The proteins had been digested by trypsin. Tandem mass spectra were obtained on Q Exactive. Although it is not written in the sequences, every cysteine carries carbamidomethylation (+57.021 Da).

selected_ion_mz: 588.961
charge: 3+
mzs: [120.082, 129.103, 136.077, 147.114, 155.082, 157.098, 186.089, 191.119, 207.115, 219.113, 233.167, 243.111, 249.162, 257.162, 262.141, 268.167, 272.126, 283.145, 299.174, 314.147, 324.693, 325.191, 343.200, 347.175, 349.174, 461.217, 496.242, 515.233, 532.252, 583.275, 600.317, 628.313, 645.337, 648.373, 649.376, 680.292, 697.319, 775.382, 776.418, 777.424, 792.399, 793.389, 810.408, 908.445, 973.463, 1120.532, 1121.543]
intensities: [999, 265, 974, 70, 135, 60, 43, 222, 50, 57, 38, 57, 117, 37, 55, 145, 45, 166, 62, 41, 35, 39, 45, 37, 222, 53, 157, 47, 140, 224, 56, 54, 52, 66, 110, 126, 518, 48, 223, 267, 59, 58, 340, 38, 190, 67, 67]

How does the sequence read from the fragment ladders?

At charge 3+, a precursor m/z of 588.961 gives a neutral mass of 1763.861 Da.

Take water plus a proton (19.018) as the start and read the y series from the C-terminus:
y1 147.114: +128.096 = K
y2 262.141: +115.027 = D
y3 349.174: +87.033 = S
y4 496.242: +147.068 = F
y5 583.275: +87.033 = S
y6 697.319: +114.044 = N
y7 810.408: +113.089 = L/I
y8 973.463: +163.055 = Y
y9 1120.532: +147.069 = F
What remains between the final y ion and the whole peptide (MH+)? 644.34 = a stretch that the mass alone does not identify

b series (read from the N-terminus; start 1.007, a proton):
b2 219.113: +218.106 = a gap consistent with A + F
b3 347.175: +128.062 = Q
b4 461.217: +114.042 = N
b5 532.252: +71.035 = A
b6 645.337: +113.085 = L/I
b7 792.399: +147.062 = F

The steps fix <218.106>QNALFYLNSFSDK, where a mass stands for residues that they leave open. L = Leu or Ile.

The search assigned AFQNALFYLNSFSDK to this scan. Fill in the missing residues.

Gap 218.106 -> AF (218.106)
Calculated mass 1763.852 Da; observed 1763.861 Da.

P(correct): 99%
What each peak is:
147.114 y1+
262.141 y2+
349.174 y3+
496.242 y4+
583.275 y5+
697.319 y6+
810.408 y7+
973.463 y8+
1120.532 y9+
219.113 b2+
347.175 b3+
461.217 b4+
532.252 b5+
645.337 b6+
792.399 b7+
129.103 y1-H2O+
680.292 y6-NH3+
515.233 b5-NH3+
628.313 b6-NH3+
775.382 b7-NH3+
191.119 a2+
186.089 NA internal
243.111 QN internal
299.174 NAL internal
314.147 QNA internal
120.082 F immonium
136.077 Y immonium
1121.543 y9+ isotope